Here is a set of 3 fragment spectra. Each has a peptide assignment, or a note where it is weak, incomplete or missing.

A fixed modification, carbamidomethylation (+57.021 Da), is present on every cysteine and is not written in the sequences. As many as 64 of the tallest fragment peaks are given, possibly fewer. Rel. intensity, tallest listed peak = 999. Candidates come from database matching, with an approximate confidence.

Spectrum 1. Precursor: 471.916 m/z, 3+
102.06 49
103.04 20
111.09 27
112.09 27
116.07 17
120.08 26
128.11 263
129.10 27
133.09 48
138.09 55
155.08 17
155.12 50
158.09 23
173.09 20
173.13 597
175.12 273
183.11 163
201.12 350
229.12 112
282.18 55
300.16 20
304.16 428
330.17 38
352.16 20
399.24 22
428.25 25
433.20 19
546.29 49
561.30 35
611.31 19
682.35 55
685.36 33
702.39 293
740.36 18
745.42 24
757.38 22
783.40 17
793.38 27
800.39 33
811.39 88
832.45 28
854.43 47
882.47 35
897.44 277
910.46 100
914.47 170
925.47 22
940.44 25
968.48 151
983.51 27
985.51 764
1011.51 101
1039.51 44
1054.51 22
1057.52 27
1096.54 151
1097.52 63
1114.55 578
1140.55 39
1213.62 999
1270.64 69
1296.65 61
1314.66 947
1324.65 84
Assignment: no confident match

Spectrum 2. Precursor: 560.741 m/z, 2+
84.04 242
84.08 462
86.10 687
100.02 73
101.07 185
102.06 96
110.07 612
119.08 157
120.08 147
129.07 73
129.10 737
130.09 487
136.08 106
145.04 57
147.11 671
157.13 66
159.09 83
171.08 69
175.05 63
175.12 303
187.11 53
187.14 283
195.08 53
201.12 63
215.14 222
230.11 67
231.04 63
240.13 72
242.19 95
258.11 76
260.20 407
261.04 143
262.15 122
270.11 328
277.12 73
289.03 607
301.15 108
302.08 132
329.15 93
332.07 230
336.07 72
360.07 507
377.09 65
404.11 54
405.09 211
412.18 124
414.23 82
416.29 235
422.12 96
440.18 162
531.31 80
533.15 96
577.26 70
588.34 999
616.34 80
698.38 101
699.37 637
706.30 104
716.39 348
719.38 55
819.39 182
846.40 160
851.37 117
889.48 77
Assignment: not identified

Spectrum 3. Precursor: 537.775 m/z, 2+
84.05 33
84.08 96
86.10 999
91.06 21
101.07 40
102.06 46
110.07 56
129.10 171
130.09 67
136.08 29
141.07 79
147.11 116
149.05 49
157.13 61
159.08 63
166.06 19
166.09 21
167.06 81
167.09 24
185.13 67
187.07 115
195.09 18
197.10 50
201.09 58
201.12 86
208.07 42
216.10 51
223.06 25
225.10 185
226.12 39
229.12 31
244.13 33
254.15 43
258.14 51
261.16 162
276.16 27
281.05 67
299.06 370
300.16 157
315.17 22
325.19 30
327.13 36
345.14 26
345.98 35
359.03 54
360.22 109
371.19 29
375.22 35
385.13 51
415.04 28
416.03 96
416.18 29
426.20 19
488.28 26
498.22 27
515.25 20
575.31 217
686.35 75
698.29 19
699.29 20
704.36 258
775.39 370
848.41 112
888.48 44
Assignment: ADIAESQVNK
How sure: 99%
Share of listed intensity explained: 67%
Order not fixed by the main ion series: A1-D2
Peak assignments: y1 +K = 147.11 | y2 +N = 261.16 | y3 +V = 360.22 | y4 +Q = 488.28 | y5 +S = 575.31 | y6 +E = 704.36 | y7 +A = 775.39 | y8 +I = 888.48 | b2 +AD = 187.07 | b3 +I = 300.16 | b4 +A = 371.19 | y1-H2O = 129.10 | y1-NH3 = 130.09 | y2-NH3 = 244.13 | y6-H2O = 686.35 | b7-NH3 = 698.29 | a2 = 159.08 | int IA-CO = 157.13 | int IA = 185.13 | int AE = 201.09 | int DI-CO = 201.12 | int SQ = 216.10 | int DI = 229.12 | int SQV = 315.17 | int ESQ-H2O = 327.13 | int ESQ = 345.14 | int AESQ = 416.18 | Imm-E-H2O = 84.05 | Imm-K-NH3 = 84.08 | Imm-L/I = 86.10 | Imm-Q = 101.07 | Imm-E = 102.06

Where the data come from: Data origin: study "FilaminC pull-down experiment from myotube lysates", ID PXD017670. The study's record names Homo sapiens and Mus musculus. C2 myotube lysate incubated with Ni-NTA beads carrying His-tagged FLNc d1-3 or d18-21; elution in Laemmli buffer, SDS-PAGE, one band per lane, in-gel tryptic digest; nano-LC (µPAC C18, 1 h gradient) on Q Exactive Plus, HCD. Proteins were proteolysed with trypsin. Fragments with a clear isotope pattern were recalculated as singly charged ions.